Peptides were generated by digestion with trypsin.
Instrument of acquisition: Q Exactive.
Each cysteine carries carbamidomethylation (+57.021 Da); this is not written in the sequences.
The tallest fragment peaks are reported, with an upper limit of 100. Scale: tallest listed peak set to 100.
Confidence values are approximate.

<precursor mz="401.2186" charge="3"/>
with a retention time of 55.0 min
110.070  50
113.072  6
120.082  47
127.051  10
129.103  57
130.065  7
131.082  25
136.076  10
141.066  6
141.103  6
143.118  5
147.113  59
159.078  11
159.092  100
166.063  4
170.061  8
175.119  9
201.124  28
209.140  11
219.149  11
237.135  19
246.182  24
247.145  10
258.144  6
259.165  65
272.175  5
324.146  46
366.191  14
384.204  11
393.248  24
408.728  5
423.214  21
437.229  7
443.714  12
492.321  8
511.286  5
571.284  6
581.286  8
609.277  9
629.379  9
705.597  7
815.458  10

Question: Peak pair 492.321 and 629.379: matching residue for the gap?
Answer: The interval measures 137.058 and matches histidine (H), residue mass 137.059.

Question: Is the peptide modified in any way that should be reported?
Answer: No.

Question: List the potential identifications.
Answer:
1) TGDIWHVFVK 99%

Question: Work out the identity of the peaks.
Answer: 110.070 (H immonium) | 120.082 (F immonium) | 129.103 (y1-H2O) | 131.082 (a2) | 141.066 (b2-H2O) | 147.113 (y1) | 159.078 (b2) | 159.092 (W immonium) | 209.140 (internal-HV-CO) | 219.149 (internal-VF-CO) | 237.135 (internal-HV) | 246.182 (y2) | 247.145 (internal-VF) | 324.146 (internal-WH) | 384.204 (internal-HVF) | 393.248 (y3) | 423.214 (internal-WHV) | 437.229 (internal-IWH) | 492.321 (y4) | 629.379 (y5) | 815.458 (y6)